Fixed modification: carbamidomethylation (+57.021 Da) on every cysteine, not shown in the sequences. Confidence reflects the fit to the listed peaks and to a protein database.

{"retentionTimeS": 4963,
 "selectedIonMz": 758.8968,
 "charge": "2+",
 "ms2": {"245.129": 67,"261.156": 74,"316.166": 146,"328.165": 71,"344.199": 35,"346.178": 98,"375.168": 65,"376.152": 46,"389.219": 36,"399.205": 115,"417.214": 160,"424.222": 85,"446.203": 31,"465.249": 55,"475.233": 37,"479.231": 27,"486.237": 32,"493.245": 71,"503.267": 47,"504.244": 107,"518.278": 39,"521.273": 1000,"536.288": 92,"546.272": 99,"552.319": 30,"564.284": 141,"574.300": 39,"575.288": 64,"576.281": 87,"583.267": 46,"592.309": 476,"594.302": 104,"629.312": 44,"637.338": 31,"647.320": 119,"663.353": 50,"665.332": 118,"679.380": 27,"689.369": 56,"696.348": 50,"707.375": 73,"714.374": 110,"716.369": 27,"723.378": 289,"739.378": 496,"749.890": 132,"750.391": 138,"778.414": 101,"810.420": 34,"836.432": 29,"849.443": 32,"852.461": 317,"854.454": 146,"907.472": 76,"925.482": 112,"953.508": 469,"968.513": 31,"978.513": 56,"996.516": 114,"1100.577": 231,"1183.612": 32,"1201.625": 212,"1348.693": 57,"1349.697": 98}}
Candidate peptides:
1) APFTFTLFAPYNK (prob. 99%)
Modifications: none; Elemental formula: C76H105N15O18; Bonds covered: 11 of 12; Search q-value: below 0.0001; Observed mass: 1515.779 Da
Peak labels: 245.129 = internal PF; 261.156 = y2; 316.166 = b3; 328.165 = internal PFT-18; 346.178 = internal PFT; 375.168 = internal PYN; 389.219 = a4; 399.205 = b4-18; 417.214 = b4; 424.222 = y3; 446.203 = internal APYN; 479.231 = internal FAPY; 493.245 = internal PFTF; 504.244 = y4-17; 521.273 = y4; 536.288 = a5; 546.272 = b5-18; 564.284 = b5; 575.288 = y5-17; 592.309 = y5; 637.338 = a6; 647.320 = b6-18; 665.332 = b6; 707.375 = internal PFTFTL; 714.374 = y12-18(2+); 723.378 = y12(2+); 739.378 = y6; 749.890 = precursor-18(2+); 750.391 = precursor-18(2+) 13C; 778.414 = b7; 852.461 = y7; 907.472 = b8-18; 925.482 = b8; 953.508 = y8; 978.513 = b9-18; 996.516 = b9; 1100.577 = y9; 1183.612 = y10-18; 1201.625 = y10; 1348.693 = y11

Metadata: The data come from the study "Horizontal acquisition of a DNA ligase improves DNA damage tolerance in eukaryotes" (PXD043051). The biological material was derived from Adineta vaga. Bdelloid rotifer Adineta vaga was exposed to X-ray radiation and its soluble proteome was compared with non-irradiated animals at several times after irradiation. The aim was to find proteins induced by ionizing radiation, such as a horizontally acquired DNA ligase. Conditions of this sample: material: whole animal soluble protein extract. Peptides were produced with trypsin as the protease. The experiment used timsTOF Pro as its mass spectrometer.